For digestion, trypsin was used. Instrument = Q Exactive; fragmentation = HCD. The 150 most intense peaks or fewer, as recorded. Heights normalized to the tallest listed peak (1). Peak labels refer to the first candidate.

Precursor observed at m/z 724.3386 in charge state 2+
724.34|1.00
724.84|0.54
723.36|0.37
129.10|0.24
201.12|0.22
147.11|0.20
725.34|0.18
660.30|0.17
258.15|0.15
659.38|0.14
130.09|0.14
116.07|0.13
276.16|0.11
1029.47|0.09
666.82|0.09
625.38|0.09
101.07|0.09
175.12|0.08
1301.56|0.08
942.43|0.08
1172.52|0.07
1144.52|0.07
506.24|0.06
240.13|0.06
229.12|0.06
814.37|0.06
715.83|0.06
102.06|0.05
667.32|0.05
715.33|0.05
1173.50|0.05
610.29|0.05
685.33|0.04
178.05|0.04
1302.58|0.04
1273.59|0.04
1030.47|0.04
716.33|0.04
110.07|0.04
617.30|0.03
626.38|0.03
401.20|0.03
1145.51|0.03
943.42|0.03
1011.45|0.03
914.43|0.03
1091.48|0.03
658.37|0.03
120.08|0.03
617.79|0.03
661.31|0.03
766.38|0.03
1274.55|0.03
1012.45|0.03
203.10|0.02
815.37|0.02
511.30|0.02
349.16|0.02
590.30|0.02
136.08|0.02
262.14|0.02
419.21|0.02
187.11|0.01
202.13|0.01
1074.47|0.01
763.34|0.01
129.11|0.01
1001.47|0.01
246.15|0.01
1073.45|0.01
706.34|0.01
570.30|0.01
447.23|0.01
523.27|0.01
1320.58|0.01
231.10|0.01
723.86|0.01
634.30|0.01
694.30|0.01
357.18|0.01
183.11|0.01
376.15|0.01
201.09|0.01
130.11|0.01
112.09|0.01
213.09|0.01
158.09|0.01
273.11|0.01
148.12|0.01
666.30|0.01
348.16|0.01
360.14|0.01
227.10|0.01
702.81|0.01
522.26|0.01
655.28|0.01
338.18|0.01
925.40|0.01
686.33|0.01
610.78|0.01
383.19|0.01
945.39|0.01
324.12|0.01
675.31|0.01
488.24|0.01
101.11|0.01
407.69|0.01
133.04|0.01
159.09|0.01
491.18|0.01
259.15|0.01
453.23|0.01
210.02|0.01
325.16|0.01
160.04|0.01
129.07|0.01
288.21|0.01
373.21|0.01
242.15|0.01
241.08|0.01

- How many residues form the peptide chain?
  12 residues long.

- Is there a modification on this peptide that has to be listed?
  Yes, specifically methylation on E10.

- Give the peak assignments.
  {"147.11": "y1+ +K", "276.16": "y2+ +E", "419.21": "y3+ +E[+14.0157]", "506.24": "y4+ +S", "634.30": "y5+ +Q", "763.34": "y6+ +E", "1091.48": "y9+ +GRD", "610.29": "y10++ +Q", "666.82": "y11++ +L", "229.12": "b2+ +DL", "357.18": "b3+ +Q", "570.30": "b5+ +GR", "685.33": "b6+ +D", "814.37": "b7+ +E", "407.69": "b7++", "942.43": "b8+ +Q", "1029.47": "b9+ +S", "1172.52": "b10+ +E[+14.0157]", "1301.56": "b11+ +E", "129.10": "y1-H2O+", "130.09": "y1-NH3+", "258.15": "y2-H2O+", "401.20": "y3-H2O+", "488.24": "y4-H2O+", "1074.47": "y9-NH3+", "925.40": "b8-NH3+", "1011.45": "b9-H2O+", "201.12": "a2+", "1001.47": "a9+", "1144.52": "a10+", "715.33": "precursor-H2O++", "715.83": "precursor-NH3++", "724.34": "precursor++", "203.10": "internal SE[+14.0157]-CO", "213.09": "internal SE[+14.0157]-H2O", "231.10": "internal SE[+14.0157]", "242.15": "internal LQ", "273.11": "internal E[+14.0157]E", "360.14": "internal SE[+14.0157]E", "101.07": "Q immonium", "101.11": "K immonium", "102.06": "E immonium", "112.09": "R-NH3 immonium", "129.11": "R immonium", "130.11": "y1-H2O+ isotope", "148.12": "y1+ isotope", "202.13": "a2+ isotope", "259.15": "y2-H2O+ isotope", "667.32": "y11++ isotope", "716.33": "precursor-NH3++ isotope", "724.84": "precursor++ isotope", "725.34": "precursor++ 2nd isotope", "815.37": "b7+ isotope", "1012.45": "b9-H2O+ isotope", "1030.47": "b9+ isotope", "1302.58": "b11+ isotope"}

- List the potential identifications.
  DLQGRDEQSE[+14.0157]EK, good, 90%

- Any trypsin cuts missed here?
  The enzyme failed to cut after R5, giving a count of 1.